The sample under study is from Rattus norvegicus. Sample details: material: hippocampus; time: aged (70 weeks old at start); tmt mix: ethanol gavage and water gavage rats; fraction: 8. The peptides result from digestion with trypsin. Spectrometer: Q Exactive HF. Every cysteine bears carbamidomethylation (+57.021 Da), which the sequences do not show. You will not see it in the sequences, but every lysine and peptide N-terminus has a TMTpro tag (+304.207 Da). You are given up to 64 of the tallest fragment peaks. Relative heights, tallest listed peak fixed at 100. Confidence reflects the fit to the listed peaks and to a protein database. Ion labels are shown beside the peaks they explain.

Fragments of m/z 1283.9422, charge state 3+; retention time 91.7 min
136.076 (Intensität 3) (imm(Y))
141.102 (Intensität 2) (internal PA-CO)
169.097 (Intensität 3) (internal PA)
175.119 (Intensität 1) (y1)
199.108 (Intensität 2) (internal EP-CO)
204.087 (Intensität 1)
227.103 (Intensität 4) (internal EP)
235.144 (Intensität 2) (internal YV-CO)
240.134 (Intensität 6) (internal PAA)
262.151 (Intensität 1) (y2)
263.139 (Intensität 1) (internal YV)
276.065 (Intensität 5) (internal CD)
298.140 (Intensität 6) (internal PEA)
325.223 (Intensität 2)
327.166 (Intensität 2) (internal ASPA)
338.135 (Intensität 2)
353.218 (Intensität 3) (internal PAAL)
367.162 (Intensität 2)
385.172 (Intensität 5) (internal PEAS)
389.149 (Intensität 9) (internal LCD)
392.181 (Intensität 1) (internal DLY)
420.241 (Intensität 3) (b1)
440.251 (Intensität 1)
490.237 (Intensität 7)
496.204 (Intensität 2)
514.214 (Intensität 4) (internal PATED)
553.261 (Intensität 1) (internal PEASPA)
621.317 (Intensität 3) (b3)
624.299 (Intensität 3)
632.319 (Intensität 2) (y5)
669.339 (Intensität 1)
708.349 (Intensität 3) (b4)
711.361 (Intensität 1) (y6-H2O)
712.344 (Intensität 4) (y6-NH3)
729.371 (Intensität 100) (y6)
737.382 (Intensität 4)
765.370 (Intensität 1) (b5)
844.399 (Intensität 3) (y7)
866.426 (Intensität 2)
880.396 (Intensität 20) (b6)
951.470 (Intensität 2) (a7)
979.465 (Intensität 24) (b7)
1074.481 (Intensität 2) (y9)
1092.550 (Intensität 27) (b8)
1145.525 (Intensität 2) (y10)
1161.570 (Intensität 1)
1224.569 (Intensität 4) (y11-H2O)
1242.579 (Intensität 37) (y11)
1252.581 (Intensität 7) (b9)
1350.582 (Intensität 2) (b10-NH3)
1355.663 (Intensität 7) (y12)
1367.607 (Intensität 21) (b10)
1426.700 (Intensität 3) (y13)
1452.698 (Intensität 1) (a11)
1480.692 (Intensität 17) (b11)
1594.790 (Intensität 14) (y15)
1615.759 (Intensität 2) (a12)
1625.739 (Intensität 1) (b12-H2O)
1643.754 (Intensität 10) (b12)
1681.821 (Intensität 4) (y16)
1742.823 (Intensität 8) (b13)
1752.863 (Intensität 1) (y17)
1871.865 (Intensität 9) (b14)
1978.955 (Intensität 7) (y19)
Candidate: DSNSGDVLCDLYVEPEASPAALPATEDPPCLSR
Match confidence: 0.99
Competing matches: none found
Modifications: only the fixed ones | Theoretical neutral mass: 3848.8045 Da | Precursor mass error: +0.1 ppm | Explained intensity: 93% | Cleavages seen: 26 of 32 | Observed mass: 3848.805 Da | Order not shown by the fragments: S2-N3, P15-E16, P19-A20, T25-E26, P29-L31